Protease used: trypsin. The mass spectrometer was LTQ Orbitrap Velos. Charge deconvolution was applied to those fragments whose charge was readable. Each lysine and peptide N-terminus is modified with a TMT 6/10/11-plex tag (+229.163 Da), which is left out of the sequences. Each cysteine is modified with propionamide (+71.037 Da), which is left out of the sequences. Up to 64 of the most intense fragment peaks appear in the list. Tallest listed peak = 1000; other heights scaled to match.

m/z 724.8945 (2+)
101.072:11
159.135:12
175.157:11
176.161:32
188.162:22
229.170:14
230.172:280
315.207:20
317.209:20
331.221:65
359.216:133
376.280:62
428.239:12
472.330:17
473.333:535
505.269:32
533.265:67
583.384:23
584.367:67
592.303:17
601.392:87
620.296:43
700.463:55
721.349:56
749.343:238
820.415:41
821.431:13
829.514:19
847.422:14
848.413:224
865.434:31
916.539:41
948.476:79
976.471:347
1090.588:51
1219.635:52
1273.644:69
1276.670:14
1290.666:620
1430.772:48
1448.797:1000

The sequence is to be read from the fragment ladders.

A neutral mass of 1447.774 Da follows from the precursor at m/z 724.8945 with charge 2+.

We read the y series from the C-terminus, starting from water plus a proton (19.018):
y1 376.280: +357.262 = K(+229.16)
y2 473.333: +97.053 = P
y3 601.392: +128.059 = Q
y4 700.463: +99.071 = V
y5 829.514: +129.051 = E
y6 916.539: +87.025 = S
y7 1090.588: +174.049 = C(+71.04)
Step from the last y ion to MH+: 358.19 = E with the terminal +229.16

b series from the N-terminal end, starting value H+ (1.007):
b1 359.216: +358.209 = E with the terminal +229.16
b2 533.265: +174.049 = C(+71.04)
b3 620.296: +87.031 = S
b4 749.343: +129.047 = E
b5 848.413: +99.070 = V
b6 976.471: +128.058 = Q
Remainder from the last b ion to MH+ minus water: 454.30 = tentatively K(+229.16) + P, order unknown

The matching sequence is ECSEVQPK, which has a calculated mass of 1447.775 Da.

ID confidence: almost certain
Annotated peaks: 376.280 y1, 473.333 y2, 601.392 y3, 700.463 y4, 829.514 y5, 916.539 y6, 1090.588 y7, 359.216 b1, 533.265 b2, 620.296 b3, 749.343 b4, 848.413 b5, 976.471 b6, 583.384 y3-18, 584.367 y3-17, 331.221 a1, 505.269 a2, 592.303 a3, 721.349 a4, 820.415 a5, 948.476 a6, 1448.797 precursor, 101.072 immonium Q, 230.172 intact tag